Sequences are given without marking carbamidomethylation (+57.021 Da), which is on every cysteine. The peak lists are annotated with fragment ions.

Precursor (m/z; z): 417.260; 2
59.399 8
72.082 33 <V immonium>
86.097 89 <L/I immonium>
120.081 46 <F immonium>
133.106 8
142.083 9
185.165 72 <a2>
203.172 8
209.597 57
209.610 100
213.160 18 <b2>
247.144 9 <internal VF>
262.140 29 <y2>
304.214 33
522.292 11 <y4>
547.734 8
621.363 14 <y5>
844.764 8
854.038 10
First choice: LVVFLN(+0.98)K
Probability correct: 0.90
Other candidates: none in contention
Elemental formula: C41H68N8O10
Theoretical neutral mass: 832.5058 Da
Bond coverage: 3 of 6
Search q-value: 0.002
Source protein: Elongation factor Tu (tuf, P74227)
Residues: 131-137
Precursor neutral mass: 832.505 Da
Stretches of unproven order: L1-V2, F4-L5, N6-K7

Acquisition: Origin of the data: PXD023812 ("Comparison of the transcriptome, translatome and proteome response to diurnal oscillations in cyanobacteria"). The sample under study is from Synechocystis sp. PCC 6803 substr. GT-I. The sample: strain: PCC 6803 substrain GT-I; material: cells; medium: BG-11; setting: turbidostat photobioreactor, artificial day-night light regime, 7% CO2. The sample was digested using trypsin. MS2 spectra: HCD, acquired on Q Exactive HF.